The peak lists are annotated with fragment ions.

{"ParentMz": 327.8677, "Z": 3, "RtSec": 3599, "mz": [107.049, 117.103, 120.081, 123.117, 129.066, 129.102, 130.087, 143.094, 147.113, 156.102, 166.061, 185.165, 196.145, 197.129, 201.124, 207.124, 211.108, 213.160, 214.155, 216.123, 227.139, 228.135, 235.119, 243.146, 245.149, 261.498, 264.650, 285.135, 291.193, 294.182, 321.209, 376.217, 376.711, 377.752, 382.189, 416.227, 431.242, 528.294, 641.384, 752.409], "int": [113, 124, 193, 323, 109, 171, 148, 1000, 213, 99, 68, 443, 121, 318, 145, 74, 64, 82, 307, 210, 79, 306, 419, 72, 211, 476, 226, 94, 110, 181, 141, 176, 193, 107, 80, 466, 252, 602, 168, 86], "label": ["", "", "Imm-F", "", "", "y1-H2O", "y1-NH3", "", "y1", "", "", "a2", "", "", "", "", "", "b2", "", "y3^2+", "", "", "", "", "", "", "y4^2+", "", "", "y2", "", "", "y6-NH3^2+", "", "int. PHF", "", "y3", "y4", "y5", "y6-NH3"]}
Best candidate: LVQIPHFK (firm)
Calculated mass: 980.5807 Da
Precursor error: +0.5 ppm
Matched intensity: 37%
Cleavages seen: 6 of 7
Source protein: Zinc finger protein ZPR1 (Zpr1, Q62384)
Location: 272-279
Neutral mass: 980.581 Da
Residues the ladder does not order: L1-V2

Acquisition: The sample material stems from Mus musculus. Conditions of this sample: strain: C57BL/10J; extract: SDS lysate, MED FASP LysC and trypsin digest. Enzyme used for proteolysis: trypsin. Recorded with HCD fragmentation (instrument: Q Exactive HF).